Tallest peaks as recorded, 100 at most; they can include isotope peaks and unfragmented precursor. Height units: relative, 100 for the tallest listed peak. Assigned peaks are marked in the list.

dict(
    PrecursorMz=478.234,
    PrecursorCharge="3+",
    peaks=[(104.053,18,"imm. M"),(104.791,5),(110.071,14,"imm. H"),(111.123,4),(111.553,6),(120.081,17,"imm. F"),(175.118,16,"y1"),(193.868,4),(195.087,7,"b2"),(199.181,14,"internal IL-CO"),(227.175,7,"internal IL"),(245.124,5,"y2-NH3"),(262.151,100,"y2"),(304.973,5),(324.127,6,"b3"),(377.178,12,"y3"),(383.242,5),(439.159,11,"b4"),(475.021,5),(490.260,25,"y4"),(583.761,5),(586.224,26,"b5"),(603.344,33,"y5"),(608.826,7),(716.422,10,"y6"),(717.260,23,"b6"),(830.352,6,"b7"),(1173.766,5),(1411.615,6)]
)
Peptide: HGEN[Deamidated]FMILLDSR, probability 98%
Modifications: deamidation on N4 | Chemical formula: C62H97N17O20S | Calculated mass: 1431.6817 Da | Cleavages seen: 10 of 11 | Precursor neutral mass: 1431.680 Da | Order not shown by the fragments: H1-G2

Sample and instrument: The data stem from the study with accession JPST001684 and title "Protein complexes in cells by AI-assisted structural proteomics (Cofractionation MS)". In terms of species, the sample is from Bacillus subtilis subsp. subtilis str. 168. Proteolysis was carried out with trypsin. The data come from Q Exactive.